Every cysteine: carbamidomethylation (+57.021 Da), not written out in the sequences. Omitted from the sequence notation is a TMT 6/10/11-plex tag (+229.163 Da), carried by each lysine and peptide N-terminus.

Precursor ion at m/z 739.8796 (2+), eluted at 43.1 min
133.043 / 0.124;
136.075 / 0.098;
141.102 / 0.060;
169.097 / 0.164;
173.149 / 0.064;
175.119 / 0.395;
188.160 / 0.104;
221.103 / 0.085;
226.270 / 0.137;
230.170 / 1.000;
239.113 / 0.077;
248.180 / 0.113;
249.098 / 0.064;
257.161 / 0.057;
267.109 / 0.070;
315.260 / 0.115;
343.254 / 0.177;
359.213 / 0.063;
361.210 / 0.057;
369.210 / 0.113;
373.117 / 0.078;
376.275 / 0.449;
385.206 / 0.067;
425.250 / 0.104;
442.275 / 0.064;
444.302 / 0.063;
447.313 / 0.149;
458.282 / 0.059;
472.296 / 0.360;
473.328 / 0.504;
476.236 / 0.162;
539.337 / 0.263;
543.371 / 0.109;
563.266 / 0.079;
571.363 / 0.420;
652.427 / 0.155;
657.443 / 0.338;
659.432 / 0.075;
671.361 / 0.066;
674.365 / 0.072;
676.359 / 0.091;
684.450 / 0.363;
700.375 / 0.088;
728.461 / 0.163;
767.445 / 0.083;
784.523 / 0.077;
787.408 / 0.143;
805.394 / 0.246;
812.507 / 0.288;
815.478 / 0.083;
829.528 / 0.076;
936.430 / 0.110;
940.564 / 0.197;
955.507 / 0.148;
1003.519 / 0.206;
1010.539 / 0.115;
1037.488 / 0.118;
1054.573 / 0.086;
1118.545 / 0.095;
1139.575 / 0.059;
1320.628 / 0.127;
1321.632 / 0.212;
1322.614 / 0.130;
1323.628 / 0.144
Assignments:
175.119	y1 +R
442.275	y4 +PAV
674.365	y6 +MT
1003.519	y9 +SLE
1118.545	y10 +N[Deamidated]
361.210	b1 +M
476.236	b2 +N[Deamidated]
563.266	b3 +S
676.359	b4 +L
805.394	b5 +E
936.430	b6 +M
1037.488	b7 +T
257.161	y2-NH3
425.250	y4-NH3
230.170	whole tag
Best hit: MN[Deamidated]SLEMTPAVR, 0.99
Molecular formula: C59[13C]4H108N15[15N]O20S2
Error: -1.7 ppm
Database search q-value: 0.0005
From protein: Heme oxygenase 1 (HMOX1, P09601)
Protein positions: 186-196
Measured neutral mass: 1477.745 Da

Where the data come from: Taxon: Homo sapiens. Experimental condition: strain: SaOS-2; material: osteosarcoma cells; tmt mix: MST4 overexpression and empty vector control, three replicates each. Proteins were cut into peptides with trypsin. Instrument: Orbitrap Fusion; fragmentation: HCD.